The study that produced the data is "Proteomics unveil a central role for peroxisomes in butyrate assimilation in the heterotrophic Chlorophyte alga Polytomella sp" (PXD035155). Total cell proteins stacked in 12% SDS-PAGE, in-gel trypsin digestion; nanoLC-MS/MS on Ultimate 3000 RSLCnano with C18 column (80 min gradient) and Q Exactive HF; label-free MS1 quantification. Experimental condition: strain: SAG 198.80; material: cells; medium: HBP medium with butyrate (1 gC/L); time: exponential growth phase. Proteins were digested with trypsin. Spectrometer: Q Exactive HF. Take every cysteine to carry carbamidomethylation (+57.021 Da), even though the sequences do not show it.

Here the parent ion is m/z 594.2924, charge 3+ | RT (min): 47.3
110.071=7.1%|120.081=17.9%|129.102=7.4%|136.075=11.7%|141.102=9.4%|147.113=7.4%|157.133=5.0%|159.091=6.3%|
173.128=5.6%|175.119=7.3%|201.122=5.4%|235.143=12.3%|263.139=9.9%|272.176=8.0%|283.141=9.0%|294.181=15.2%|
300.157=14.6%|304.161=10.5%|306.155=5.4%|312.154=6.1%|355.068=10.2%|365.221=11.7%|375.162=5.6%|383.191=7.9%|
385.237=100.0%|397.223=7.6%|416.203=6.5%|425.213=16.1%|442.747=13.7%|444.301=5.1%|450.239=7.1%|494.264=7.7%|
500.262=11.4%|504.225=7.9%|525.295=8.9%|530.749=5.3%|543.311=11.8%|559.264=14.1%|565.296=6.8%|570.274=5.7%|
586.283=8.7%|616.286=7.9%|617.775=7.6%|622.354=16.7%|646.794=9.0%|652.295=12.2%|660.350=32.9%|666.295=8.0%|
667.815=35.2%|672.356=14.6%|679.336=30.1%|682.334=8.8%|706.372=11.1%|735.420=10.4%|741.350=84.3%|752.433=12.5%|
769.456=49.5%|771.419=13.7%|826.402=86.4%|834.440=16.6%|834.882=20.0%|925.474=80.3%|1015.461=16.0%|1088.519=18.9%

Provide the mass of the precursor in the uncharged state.
Mass (neutral) 1779.855 Da, computed as (m/z − 1.00728) × 3.

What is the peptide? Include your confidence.
1) IWFYGDDDPLDRLR (0.99)

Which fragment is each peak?
- y1, 175.12
- y3, 444.30
- y6, 769.46
- y6^2, 385.24
- y7^2, 442.75
- y8^2, 500.26
- y10^2, 586.28
- y11^2, 667.82
- y12^2, 741.35
- y6-NH3, 752.43
- a2, 272.18
- imm(F), 120.08
- imm(Y), 136.08
- imm(W), 159.09